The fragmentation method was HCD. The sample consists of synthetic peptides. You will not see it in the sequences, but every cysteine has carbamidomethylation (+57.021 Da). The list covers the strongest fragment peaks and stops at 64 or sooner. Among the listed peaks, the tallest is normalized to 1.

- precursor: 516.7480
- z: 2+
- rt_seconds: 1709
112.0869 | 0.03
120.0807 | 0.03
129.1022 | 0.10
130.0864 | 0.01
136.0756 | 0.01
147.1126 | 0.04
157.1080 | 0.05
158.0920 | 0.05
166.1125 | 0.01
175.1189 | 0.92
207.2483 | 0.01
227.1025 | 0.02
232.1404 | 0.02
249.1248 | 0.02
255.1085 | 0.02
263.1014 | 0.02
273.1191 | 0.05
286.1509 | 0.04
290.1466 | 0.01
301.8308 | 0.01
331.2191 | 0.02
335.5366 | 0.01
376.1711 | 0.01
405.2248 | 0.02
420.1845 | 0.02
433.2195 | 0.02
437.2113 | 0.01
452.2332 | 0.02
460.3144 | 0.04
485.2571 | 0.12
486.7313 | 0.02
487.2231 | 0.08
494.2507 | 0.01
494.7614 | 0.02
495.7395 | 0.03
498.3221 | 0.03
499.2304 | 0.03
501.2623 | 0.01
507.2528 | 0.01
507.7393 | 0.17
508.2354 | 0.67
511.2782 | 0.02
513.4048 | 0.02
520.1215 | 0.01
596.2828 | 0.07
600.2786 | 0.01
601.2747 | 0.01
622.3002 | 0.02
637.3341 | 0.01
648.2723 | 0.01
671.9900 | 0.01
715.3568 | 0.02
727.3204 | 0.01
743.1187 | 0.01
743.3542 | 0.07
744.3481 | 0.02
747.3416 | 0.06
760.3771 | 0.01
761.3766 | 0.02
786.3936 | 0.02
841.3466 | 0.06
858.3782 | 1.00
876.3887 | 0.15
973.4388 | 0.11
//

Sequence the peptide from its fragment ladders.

The precursor ion (m/z 516.7480, charge 2+) has a neutral mass of 1031.481 Da.

The y series goes from the C-terminus, and its starting value is water plus a proton (19.018):
y1 175.1189: +156.1011 = R
y2 290.1466: +115.0277 = D
y3 437.2113: +147.0647 = F
y4 600.2786: +163.0673 = Y
y5 747.3416: +147.0630 = F
y6 876.3887: +129.0471 = E
Intact peptide (MH+) less the final y ion: 156.10 = R

Here is the b series, read from the N-terminus and starting from a proton (1.007):
b2 286.1509: +285.1436 = possibly E + R, or V + W (order not shown)
b3 433.2195: +147.0686 = F
b4 596.2828: +163.0633 = Y
b5 743.3542: +147.0714 = F
b6 858.3782: +115.0240 = D
Delta mass, final b ion to full peptide (MH+ minus water): 156.10 = R

Match = REFYFDR, mass (calc.) = 1031.482 Da.

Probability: 99%
Fragment matches: 858.3782 -> b6 | 175.1189 -> y1 | 508.2354 -> p-NH3(2+) | 507.7393 -> p-H2O(2+) | 876.3887 -> y6 | 596.2828 -> b4 | 743.3542 -> b5 | 747.3416 -> y5 | 841.3466 -> b6-NH3 | 158.0920 -> y1-NH3 | 157.1080 -> y1-H2O | 273.1191 -> y2-NH3 | 286.1509 -> b2 | 120.0807 -> imm(F) | 112.0869 -> imm(R-NH3) | 433.2195 -> b3 | 715.3568 -> a5 | 405.2248 -> a3 | 263.1014 -> FD internal | 420.1845 -> y3-NH3 | 437.2113 -> y3 | 600.2786 -> y4 | 136.0756 -> imm(Y) | 290.1466 -> y2